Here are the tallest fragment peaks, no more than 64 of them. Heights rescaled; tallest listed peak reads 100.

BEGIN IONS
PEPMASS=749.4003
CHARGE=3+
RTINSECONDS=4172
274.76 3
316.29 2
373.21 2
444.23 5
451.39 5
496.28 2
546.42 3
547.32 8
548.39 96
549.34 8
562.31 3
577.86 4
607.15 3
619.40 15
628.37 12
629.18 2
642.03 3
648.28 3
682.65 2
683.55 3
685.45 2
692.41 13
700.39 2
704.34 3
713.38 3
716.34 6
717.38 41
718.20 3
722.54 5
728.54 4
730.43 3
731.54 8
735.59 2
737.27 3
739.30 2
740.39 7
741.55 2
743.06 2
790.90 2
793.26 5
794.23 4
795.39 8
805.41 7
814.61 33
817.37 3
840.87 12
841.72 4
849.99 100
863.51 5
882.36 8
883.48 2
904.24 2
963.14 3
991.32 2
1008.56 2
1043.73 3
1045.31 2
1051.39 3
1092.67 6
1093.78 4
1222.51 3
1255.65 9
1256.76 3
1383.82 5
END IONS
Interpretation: [TMTpro]-TEIM[Oxidation]SPLYQDEAPK[TMTpro]
Posterior probability: 0.99
Molecular formula: C87[13C]14H162N18[15N]4O32S; Theoretical neutral mass: 2245.1797 Da; Explained intensity: 75%; Cleavages seen: 9 of 13; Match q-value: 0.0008; Species: Homo sapiens; Observed mass: 2245.179 Da
Assigned peaks:
y1	451.39
y2	548.39
y2 M+1	549.34
y7++	577.86
y3	619.40
b8++	628.37
b3	648.28
b9++	692.41
y10-H2O++	717.38
y4-H2O	730.43
y4-NH3	731.54
b4	795.39
b11++	814.61
b12-H2O++	840.87
b12++	849.99
y5	863.51
b5	882.36
b5 M+1	883.48
b7	1092.67
b7 M+1	1093.78
b8	1255.65
b8 M+1	1256.76
b9	1383.82

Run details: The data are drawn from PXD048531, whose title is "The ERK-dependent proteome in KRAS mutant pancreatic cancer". The sample was taken from Homo sapiens. Urea lysis, reduction/alkylation, LysC/trypsin digestion, TMTpro 16-plex labelling, high-pH RP fractionation (24 proteome fractions; Fe-NTA then TiO2 phosphoenrichment), nanoLC C18 120 min on Orbitrap Fusion Lumos, SPS-MS3 for proteome, HCD MS2 for phosphoproteome. Sample conditions: material: cultured cells; health: pancreatic ductal adenocarcinoma (KRAS mutant); extract: total peptides (global proteome); multiplexed conditions: SCH772984 1 uM vs vehicle (DMSO), 1 h and 24 h; fraction: 16. The protein sample was treated with trypsin for digestion. The fragmentation method was CID, and the measurements were made on Orbitrap Fusion Lumos. Low-resolution MS/MS; allow 0.5 m/z on fragment masses.